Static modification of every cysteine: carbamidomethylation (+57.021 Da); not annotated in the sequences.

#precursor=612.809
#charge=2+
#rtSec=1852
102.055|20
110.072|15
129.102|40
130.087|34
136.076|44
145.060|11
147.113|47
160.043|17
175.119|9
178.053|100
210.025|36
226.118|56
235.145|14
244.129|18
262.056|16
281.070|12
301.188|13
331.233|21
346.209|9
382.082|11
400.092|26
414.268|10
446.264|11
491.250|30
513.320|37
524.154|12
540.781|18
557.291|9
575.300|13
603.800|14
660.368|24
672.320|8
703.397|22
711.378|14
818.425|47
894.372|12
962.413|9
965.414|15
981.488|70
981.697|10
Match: GSVYDKEDALK
Confidence in the match: firm, 99%
Could also be: none close
Bonds covered: 9 of 10
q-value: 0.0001
Residues the ladder does not order: G1-S2
Identified fragments: 102.055 -> immonium E; 129.102 -> y1-H2O; 130.087 -> y1-NH3; 136.076 -> immonium Y; 145.060 -> b2; 147.113 -> y1; 226.118 -> b3-H2O; 244.129 -> b3; 331.233 -> y3; 446.264 -> y4; 491.250 -> y8++; 540.781 -> y9++; 557.291 -> y5-H2O; 575.300 -> y5; 603.800 -> parent-H2O++; 703.397 -> y6; 818.425 -> y7; 965.414 -> b9; 981.488 -> y8

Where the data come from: Digestion of the proteins employed trypsin. Acquisition: HCD on Q Exactive.